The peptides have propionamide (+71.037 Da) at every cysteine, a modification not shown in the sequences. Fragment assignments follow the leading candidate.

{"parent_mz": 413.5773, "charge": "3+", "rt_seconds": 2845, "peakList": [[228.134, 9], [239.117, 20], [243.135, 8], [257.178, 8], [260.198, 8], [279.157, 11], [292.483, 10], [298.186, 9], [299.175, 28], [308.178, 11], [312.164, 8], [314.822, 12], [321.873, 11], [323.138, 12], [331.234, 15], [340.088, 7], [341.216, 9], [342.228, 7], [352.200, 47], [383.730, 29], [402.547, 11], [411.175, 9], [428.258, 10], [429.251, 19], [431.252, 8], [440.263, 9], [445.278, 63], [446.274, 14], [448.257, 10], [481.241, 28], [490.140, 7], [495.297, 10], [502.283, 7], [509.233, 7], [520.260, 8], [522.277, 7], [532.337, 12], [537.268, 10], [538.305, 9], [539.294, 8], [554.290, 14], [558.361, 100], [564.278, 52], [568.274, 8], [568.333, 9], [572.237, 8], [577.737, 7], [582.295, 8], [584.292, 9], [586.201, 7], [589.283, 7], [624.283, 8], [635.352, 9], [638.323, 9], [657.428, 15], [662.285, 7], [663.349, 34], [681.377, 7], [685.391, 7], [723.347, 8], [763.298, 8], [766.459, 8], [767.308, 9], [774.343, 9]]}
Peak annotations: 558.361 (y5), 445.278 (y4), 564.278 (b5-H2O), 352.200 (b3), 663.349 (b6-H2O), 481.241 (b4), 239.117 (b2), 657.428 (y6), 331.234 (y3), 554.290 (a5), 428.258 (y4-NH3), 228.134 (int IN), 582.295 (b5), 260.198 (y2), 243.135 (int IE)
Interpretation: THIETVINALK [very high, 99%]
PTMs: none; Molecular formula: C55H95N15O17; Calculated mass: 1237.7030 Da; Mass error: +5.7 ppm; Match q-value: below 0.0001

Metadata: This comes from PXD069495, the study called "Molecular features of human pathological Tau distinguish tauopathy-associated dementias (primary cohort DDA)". The sample was prepared from Homo sapiens. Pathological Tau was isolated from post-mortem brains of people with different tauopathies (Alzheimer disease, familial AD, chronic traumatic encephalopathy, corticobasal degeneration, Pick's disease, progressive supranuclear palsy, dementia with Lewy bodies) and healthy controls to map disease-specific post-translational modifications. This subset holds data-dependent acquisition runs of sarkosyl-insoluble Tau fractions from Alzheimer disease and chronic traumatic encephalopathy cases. Recorded for this sample: material: cerebral cortex; clinical group: Alzheimer disease; extract: sarkosyl-insoluble fraction. Proteolysis was carried out with trypsin. Measured on timsTOF Pro.